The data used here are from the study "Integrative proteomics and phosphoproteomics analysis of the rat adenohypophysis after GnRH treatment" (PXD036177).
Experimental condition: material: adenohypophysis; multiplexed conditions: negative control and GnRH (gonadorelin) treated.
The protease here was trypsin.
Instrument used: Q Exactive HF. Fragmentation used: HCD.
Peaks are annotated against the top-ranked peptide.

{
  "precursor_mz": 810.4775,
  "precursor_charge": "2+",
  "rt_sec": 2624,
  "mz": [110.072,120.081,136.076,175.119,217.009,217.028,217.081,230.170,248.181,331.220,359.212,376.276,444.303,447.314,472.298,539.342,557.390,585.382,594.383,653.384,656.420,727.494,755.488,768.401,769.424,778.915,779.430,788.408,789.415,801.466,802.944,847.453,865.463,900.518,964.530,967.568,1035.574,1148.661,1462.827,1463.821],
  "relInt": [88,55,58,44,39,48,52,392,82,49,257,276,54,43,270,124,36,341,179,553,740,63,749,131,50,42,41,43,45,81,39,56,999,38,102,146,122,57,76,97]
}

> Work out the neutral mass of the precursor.
1618.940 Da, the result of (m/z minus 1.00728) times 2.

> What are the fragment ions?
imm. Y: 136.076
tag ion: 230.170
a1: 331.220
b1: 359.212
y1: 376.276
a2: 444.303
b2: 472.298
y2: 539.342
a3: 557.390
b3: 585.382
y3: 653.384
b4: 656.420
a5: 727.494
b5: 755.488
precursor-H2O++: 801.466
y5: 865.463
y6: 964.530
b7: 967.568
y7: 1035.574
y8: 1148.661

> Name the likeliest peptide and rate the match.
[TMT6plex]-ELLAVPN[Deamidated]NYK[TMT6plex] [almost certain, 99%]